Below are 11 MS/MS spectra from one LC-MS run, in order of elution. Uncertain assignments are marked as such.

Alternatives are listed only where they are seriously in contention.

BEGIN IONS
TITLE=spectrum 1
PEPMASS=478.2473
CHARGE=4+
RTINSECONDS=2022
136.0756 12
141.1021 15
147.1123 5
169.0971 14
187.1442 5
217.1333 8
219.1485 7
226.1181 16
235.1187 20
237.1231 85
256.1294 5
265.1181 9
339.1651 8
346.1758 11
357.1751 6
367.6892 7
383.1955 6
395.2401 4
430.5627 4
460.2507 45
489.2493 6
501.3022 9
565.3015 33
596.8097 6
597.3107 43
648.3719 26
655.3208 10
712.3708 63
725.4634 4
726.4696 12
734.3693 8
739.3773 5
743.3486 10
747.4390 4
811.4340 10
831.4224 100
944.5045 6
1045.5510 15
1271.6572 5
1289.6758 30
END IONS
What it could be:
  TYPASTPFTLPHHPTSR (very likely)
Precursor mass error: +6.2 ppm; Observed mass: 1908.960 Da; Residues whose order the peaks leave open: T1-Y2, P3-A4, S5-T6, P14-R17
Interpreted peaks: 831.4224 = y7 | 237.1231 = a2 | 460.2507 = y4 | 597.3107 = y5 | 1289.6758 = y11 | 235.1187 = int. PH | 141.1021 = int. PA-CO | 1045.5510 = y9 | 169.0971 = int. PA | 136.0756 = imm(Y) | 346.1758 = y3-NH3 | 265.1181 = b2 | 734.3693 = y6 | 367.6892 = y6 2+ | 596.8097 = y10 2+ | 944.5045 = y8 | 357.1751 = int. PAST | 1271.6572 = y11-H2O | 256.1294 = int. PAS | 739.3773 = y13 2+ | 430.5627 = y11 3+

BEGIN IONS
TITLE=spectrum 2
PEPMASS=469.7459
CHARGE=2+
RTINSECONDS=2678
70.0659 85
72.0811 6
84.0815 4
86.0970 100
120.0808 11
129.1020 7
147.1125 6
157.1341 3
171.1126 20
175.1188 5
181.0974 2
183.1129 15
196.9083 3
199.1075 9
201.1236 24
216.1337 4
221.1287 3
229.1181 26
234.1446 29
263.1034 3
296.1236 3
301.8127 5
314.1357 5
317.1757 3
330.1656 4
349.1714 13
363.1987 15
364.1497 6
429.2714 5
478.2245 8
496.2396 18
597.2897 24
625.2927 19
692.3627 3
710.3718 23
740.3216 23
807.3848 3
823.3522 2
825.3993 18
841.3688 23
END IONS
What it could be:
  LDLTFDSK (near certain)
Precursor mass error: +1.7 ppm; Observed mass: 937.477 Da; Residues whose order the peaks leave open: none
Interpreted peaks: 86.0970 = imm(L/I) | 234.1446 = y2 | 229.1181 = b2 | 597.2897 = y5 | 201.1236 = a2 | 710.3718 = y6 | 825.3993 = y7 | 496.2396 = y4 | 349.1714 = y3 | 120.0808 = imm(F) | 478.2245 = y4-H2O | 129.1020 = y1-H2O | 364.1497 = int. TFD | 147.1125 = y1 | 330.1656 = int. DLT | 84.0815 = imm(K-NH3) | 216.1337 = y2-H2O | 807.3848 = y7-H2O | 263.1034 = int. FD | 692.3627 = y6-H2O

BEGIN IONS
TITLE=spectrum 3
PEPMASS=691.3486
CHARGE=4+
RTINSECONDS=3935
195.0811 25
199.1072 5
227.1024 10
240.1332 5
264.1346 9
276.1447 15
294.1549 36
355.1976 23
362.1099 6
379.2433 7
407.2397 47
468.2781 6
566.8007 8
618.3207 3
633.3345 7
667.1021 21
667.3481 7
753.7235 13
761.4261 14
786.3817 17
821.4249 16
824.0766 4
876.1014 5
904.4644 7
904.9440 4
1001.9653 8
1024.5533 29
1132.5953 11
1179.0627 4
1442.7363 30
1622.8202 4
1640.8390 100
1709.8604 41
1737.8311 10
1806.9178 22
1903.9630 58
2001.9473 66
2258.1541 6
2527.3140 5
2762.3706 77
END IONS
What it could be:
  HGVIPEKPPS[Phospho]PTPMIQEAIEEARR (likely)
Observed mass: 2761.365 Da
Interpreted peaks: 1640.8390 = y14 | 2762.3706 = p | 2001.9473 = y17 | 1903.9630 = y17-H3PO4 | 407.2397 = b4 | 1709.8604 = y15-H3PO4 | 294.1549 = b3 | 1442.7363 = y12 | 1024.5533 = b10-H3PO4 | 355.1976 = int. PEK | 1806.9178 = y16-H3PO4 | 276.1447 = b3-H2O | 761.4261 = b7 | 227.1024 = int. PE | 633.3345 = b6 | 379.2433 = a4 | 362.1099 = int. PPS[Phospho] | 2258.1541 = y20-H3PO4 | 468.2781 = int. IPEK | 199.1072 = int. PT | 2527.3140 = y23-H3PO4 | 1622.8202 = y14-H2O

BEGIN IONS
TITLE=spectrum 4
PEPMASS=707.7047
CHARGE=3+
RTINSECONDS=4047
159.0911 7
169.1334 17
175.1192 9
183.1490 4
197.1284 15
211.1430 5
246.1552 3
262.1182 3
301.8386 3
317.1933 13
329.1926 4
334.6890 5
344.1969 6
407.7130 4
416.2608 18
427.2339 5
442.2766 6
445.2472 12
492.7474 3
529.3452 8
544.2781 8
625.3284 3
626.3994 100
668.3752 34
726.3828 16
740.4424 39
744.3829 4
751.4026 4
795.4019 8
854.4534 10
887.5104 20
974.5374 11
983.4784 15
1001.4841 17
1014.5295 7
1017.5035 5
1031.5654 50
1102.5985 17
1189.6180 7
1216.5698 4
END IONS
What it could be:
  PVFTPTTSTSAGSFNPIVAAR (near certain)
Precursor mass error: +1.0 ppm; Observed mass: 2120.092 Da; Residues whose order the peaks leave open: P1-V2, P5-S10
Interpreted peaks: 626.3994 = y6 | 1031.5654 = y10 | 740.4424 = y7 | 887.5104 = y8 | 416.2608 = y4 | 1102.5985 = y11 | 1001.4841 = b10-H2O | 169.1334 = a2 | 726.3828 = b7-H2O | 197.1284 = b2 | 317.1933 = y3 | 445.2472 = b4 | 974.5374 = y9 | 175.1192 = y1 | 529.3452 = y5 | 1014.5295 = y10-NH3 | 344.1969 = b3 | 427.2339 = b4-H2O | 211.1430 = int. PI | 183.1490 = int. PI-CO | 262.1182 = int. FN | 246.1552 = y2 | 625.3284 = b6-H2O

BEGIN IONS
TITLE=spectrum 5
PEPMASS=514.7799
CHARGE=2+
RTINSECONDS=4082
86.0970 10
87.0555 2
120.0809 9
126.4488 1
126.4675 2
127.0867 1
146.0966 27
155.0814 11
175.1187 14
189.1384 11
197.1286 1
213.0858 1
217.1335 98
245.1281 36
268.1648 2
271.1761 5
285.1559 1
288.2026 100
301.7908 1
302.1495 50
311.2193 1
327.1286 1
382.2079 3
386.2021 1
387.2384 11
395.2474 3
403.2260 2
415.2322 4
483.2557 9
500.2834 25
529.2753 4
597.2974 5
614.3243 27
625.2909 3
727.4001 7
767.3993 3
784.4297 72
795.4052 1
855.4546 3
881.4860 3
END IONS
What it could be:
  [Delta:H(2)C(2)]-FAGLNPDIR (very likely)
Precursor mass error: +0.2 ppm; Observed mass: 1027.545 Da; Residues whose order the peaks leave open: F1-A2
Interpreted peaks: 288.2026 = y2 | 217.1335 = a2 | 784.4297 = y7 | 302.1495 = b3 | 245.1281 = b2 | 146.0966 = a1 | 614.3243 = y5 | 500.2834 = y4 | 175.1187 = y1 | 387.2384 = a4 | 86.0970 = imm(L/I) | 120.0809 = imm(F) | 483.2557 = y4-NH3 | 597.2974 = y5-NH3 | 271.1761 = y2-NH3 | 415.2322 = b4 | 529.2753 = b5 | 382.2079 = int. GLNP | 767.3993 = y7-NH3 | 87.0555 = imm(N) | 403.2260 = y3 | 327.1286 = int. NPD | 213.0858 = int. PD | 285.1559 = int. GLN | 386.2021 = y3-NH3

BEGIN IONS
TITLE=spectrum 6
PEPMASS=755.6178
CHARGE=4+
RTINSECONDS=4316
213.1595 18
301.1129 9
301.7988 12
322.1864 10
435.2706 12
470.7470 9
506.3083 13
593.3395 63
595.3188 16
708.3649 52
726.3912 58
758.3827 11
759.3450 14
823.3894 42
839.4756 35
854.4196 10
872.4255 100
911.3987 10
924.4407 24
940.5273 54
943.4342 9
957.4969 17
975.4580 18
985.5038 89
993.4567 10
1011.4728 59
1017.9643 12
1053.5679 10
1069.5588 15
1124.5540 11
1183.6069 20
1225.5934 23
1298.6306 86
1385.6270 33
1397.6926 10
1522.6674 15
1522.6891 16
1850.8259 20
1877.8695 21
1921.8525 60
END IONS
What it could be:
  ISGHTVYNLLANDVHC[Carbamidomethyl]TLSTDN[Deamidated]GTLFR (near certain)
Precursor mass error: -2.8 ppm; Observed mass: 3018.442 Da; Residues whose order the peaks leave open: I1-V6, N12-V14, G23-T24, F26-R27
Interpreted peaks: 872.4255 = b8 | 985.5038 = b9 | 593.3395 = y5 | 1921.8525 = y17 | 1011.4728 = y9 | 708.3649 = y6 | 823.3894 = y7 | 1385.6270 = y12 | 924.4407 = y8 | 1225.5934 = y11 | 1877.8695 = b17-H2O | 1850.8259 = y16 | 595.3188 = b6 | 1522.6891 = y13 | 435.2706 = y3 | 1017.9643 = y18 2+ | 758.3827 = b7 | 1124.5540 = y10 | 993.4567 = y9-H2O | 854.4196 = b8-H2O | 322.1864 = y2 | 301.1129 = int. AND

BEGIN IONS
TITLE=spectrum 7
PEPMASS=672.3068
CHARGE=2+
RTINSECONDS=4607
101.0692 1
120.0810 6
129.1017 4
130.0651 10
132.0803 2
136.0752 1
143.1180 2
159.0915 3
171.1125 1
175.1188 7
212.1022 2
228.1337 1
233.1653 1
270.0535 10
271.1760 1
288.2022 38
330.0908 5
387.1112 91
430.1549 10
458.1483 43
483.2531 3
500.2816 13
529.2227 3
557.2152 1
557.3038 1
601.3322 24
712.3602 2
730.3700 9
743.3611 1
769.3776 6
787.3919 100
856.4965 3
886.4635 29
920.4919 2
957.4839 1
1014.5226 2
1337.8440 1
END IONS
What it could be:
  C[Pyro-carbamidomethyl]WGAVGETPDLR (likely)
Observed mass: 1342.599 Da
Interpreted peaks: 787.3919 = y7 | 387.1112 = b3 | 458.1483 = b4 | 288.2022 = y2 | 886.4635 = y8 | 601.3322 = y5 | 500.2816 = y4 | 430.1549 = a4 | 730.3700 = y6 | 175.1188 = y1 | 769.3776 = y7-H2O | 330.0908 = b2 | 529.2227 = a5 | 483.2531 = y4-NH3 | 159.0915 = imm(W) | 143.1180 = int. AV-CO | 712.3602 = y6-H2O | 1014.5226 = y10 | 557.2152 = b5 | 228.1337 = int. GAV | 271.1760 = y2-NH3 | 171.1125 = int. AV

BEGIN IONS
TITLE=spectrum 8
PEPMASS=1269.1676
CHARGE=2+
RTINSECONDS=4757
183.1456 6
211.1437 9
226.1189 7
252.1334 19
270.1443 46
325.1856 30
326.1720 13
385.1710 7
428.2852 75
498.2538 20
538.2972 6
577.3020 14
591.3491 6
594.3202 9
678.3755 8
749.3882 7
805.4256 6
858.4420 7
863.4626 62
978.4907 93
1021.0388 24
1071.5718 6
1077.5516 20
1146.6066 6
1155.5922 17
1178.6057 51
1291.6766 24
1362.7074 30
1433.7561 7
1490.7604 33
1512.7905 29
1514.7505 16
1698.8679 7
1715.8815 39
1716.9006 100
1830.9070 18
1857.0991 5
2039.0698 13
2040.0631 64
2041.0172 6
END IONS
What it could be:
  DLPATPINPQGAALTVN[Deamidated]GQSYPAIK (near certain)
Precursor mass error: +1.3 ppm; Observed mass: 2536.321 Da; Residues whose order the peaks leave open: D1-P3, A4-T5, P6-N8, P9-Q10, G18-Q19, P22-K25
Interpreted peaks: 978.4907 = y9 | 428.2852 = y4 | 2040.0631 = y20 | 863.4626 = y8 | 1178.6057 = y11 | 270.1443 = int. PAT | 1715.8815 = y17 | 1490.7604 = y15 | 325.1856 = int. PIN | 1362.7074 = y13 | 1291.6766 = y12 | 1077.5516 = y10 | 498.2538 = b5 | 252.1334 = int. PAT-H2O | 577.3020 = b6-H2O | 326.1720 = b3 | 211.1437 = int. LP | 594.3202 = int. PATPIN | 678.3755 = y6 | 858.4420 = y17 2+ | 226.1189 = int. PQ | 1698.8679 = y17-NH3 | 1433.7561 = y14 | 1146.6066 = y23-NH3 2+ | 538.2972 = int. PQGAAL | 591.3491 = y5

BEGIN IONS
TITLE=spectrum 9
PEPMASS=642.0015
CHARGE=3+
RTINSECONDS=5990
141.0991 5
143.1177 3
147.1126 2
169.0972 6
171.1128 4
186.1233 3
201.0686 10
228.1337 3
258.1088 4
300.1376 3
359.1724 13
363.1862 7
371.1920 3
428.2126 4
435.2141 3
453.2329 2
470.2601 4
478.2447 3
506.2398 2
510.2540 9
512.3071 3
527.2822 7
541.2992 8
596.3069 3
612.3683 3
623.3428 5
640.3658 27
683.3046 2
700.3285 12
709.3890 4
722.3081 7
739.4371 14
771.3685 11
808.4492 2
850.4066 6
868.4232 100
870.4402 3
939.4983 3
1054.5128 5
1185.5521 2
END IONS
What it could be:
  VAVQELVMSVPAW[Trp->Kynurenin]FTDK (very likely)
Precursor mass error: +0.8 ppm; Observed mass: 1922.983 Da; Residues whose order the peaks leave open: V1-A2, V3-E5, S9-V10, T15-D16
Interpreted peaks: 868.4232 = y7 | 640.3658 = b6 | 739.4371 = b7 | 359.1724 = int. PAW[Trp->Kynurenin] | 700.3285 = y5 | 771.3685 = y6 | 510.2540 = y4 | 527.2822 = b5 | 363.1862 = y3 | 850.4066 = y7-H2O | 169.0972 = int. PA | 1054.5128 = y9 | 623.3428 = b6-NH3 | 171.1128 = b2 | 258.1088 = int. QE | 470.2601 = int. VQEL | 428.2126 = int. AVQE | 371.1920 = int. QEL | 939.4983 = b9-H2O | 228.1337 = int. VQ | 143.1177 = a2 | 612.3683 = a6 | 506.2398 = int. PAW[Trp->Kynurenin]F | 147.1126 = y1 | 683.3046 = y5-NH3 | 1185.5521 = y10

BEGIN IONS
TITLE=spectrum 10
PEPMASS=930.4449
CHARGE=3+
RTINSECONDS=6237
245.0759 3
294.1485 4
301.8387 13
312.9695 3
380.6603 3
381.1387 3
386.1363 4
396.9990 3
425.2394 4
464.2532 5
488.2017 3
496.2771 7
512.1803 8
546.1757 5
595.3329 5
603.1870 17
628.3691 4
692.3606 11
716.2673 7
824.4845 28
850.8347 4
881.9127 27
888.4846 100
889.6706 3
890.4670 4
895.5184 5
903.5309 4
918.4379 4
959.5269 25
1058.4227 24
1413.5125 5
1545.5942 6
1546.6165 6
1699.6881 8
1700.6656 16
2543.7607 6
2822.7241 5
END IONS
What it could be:
  C[Pyro-carbamidomethyl]LEC[Carbamidomethyl]GIDNLDKEDATIAPVIDAVM[Oxidation]K (toss-up)
Observed mass: 2788.313 Da
Interpreted peaks: 888.4846 = y8 | 824.4845 = y8-CH4SO | 959.5269 = y9 | 1058.4227 = b9 | 603.1870 = b5 | 1700.6656 = b15-NH3 | 692.3606 = y6 | 1699.6881 = b15-H2O | 496.2771 = int. PVIDA | 716.2673 = b6 | 1545.5942 = b13 | 546.1757 = b4 | 895.5184 = y9-CH4SO | 464.2532 = y4 | 850.8347 = b15-NH3 2+ | 386.1363 = b3 | 294.1485 = y2 | 425.2394 = int. PVID | 245.0759 = int. ED

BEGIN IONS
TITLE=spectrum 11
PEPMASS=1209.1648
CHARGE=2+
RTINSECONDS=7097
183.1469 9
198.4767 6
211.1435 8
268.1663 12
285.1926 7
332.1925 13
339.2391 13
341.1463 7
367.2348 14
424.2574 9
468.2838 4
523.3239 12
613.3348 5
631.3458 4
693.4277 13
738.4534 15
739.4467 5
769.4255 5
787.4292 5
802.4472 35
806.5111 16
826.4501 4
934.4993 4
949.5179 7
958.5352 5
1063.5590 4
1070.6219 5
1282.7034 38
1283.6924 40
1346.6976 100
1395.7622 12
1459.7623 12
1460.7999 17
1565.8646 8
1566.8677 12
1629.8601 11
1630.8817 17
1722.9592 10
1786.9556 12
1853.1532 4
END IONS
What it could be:
  YTPLGVGVGIIPWNFPM[Oxidation]LLGAGK with an M+1 precursor (very likely)
Observed mass: 2416.315 Da (M+1 peak); Residues whose order the peaks leave open: Y1-V6, G7-V8, G9-I10, P12-W13, P16-L19, G20-K23
Interpreted peaks: 1346.6976 = y12 | 802.4472 = y8 | 738.4534 = y8-CH4SO | 367.2348 = int. PLGV | 332.1925 = y4 | 1459.7623 = y13 | 523.3239 = int. PLGVGV | 268.1663 = int. PLG | 1629.8601 = y15 | 424.2574 = int. PLGVG | 949.5179 = y9 | 1070.6219 = b11 | 769.4255 = b8-H2O | 787.4292 = b8 | 613.3348 = b6-H2O | 631.3458 = b6 | 826.4501 = b9-H2O | 934.4993 = y18-NH3 2+ | 1063.5590 = y10

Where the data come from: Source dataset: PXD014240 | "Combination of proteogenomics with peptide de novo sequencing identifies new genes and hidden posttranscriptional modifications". Species sampled: Sordaria macrospora. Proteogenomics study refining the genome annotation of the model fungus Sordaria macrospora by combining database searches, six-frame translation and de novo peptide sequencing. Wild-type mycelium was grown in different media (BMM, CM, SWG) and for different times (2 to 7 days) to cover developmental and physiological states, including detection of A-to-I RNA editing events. Digestion: trypsin.